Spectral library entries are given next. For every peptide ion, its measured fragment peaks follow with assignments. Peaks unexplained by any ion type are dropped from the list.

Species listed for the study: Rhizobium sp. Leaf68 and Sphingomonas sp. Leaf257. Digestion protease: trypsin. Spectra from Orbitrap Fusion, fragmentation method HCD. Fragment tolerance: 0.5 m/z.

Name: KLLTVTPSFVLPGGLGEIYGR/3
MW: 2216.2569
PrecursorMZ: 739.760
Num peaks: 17
120.2 40 imm. F
136.1 27 imm. Y
175.1 21 y1
509.9 100 y10^2
555.3 10 b5
566.3 11 y11^2
637.4 14 y5
656.4 13 b6
694.4 47 y6
807.5 10 y7
840.5 13 b8
864.6 19 y8
921.6 32 y9
987.6 30 b9
1018.5 77 y10
1019.5 26 y10 M+1
1086.7 20 b10
Confidence: high

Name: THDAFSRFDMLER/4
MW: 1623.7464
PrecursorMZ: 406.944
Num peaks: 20
110.2 9 imm. H
120.1 58 imm. F
157.1 12 y1-H2O
175.1 68 y1
209.1 11 y3^2
211.1 8 a2
221.1 8 b2-H2O
239.1 79 b2
286.2 18 y2-H2O
304.2 100 y2
336.2 9 b3-H2O
354.1 38 b3
355.2 7 b3 M+1
417.2 72 y3
418.3 10 y3 M+1
425.2 21 b4
527.2 28 y8^2
530.4 12 b9-H2O^2 or y4-H2O
539.4 75 b9^2
548.3 11 y4
Confidence: high